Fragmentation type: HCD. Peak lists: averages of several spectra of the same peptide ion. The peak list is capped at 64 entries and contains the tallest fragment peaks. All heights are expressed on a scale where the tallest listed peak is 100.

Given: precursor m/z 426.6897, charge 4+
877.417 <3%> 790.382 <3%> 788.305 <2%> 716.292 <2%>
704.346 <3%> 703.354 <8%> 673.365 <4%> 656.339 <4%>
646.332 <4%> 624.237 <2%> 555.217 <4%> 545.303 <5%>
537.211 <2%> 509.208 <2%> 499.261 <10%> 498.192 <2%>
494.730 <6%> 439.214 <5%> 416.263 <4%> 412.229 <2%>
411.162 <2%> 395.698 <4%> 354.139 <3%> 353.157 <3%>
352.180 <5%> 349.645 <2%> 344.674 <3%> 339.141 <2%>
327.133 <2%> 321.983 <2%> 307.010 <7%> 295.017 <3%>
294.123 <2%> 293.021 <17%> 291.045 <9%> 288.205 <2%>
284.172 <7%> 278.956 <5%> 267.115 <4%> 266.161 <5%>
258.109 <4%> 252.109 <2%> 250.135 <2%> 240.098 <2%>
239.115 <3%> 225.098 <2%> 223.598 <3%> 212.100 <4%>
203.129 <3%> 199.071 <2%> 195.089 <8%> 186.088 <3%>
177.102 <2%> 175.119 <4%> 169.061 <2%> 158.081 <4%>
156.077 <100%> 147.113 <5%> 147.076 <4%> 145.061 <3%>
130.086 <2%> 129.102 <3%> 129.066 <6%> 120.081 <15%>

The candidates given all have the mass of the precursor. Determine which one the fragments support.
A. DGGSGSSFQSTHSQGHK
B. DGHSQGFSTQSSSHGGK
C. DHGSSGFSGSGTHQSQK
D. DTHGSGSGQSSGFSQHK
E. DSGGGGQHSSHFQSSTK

Option D. Matched b and y ions stand at 2 for A, 2 for B, 2 for C, 16 for D and 1 for E.

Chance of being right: 99%
Peaks accounted for:
120.08,imm(F)
129.10,y1-18
130.09,y1-17
147.11,y1
199.07,b2-18
250.14,y4^2+
266.16,y2-18
284.17,y2
339.14,internal HGSG
352.18,y6^2+
353.16,internal SQH
354.14,b3
395.70,y7^2+
411.16,b4
412.23,y3
439.21,y8^2+
494.73,y9-17^2+
498.19,b5
499.26,y4
537.21,b6-18
555.22,b6
624.24,b7-18
646.33,y5
703.35,y6
704.35,y6 isotope
790.38,y7
877.42,y8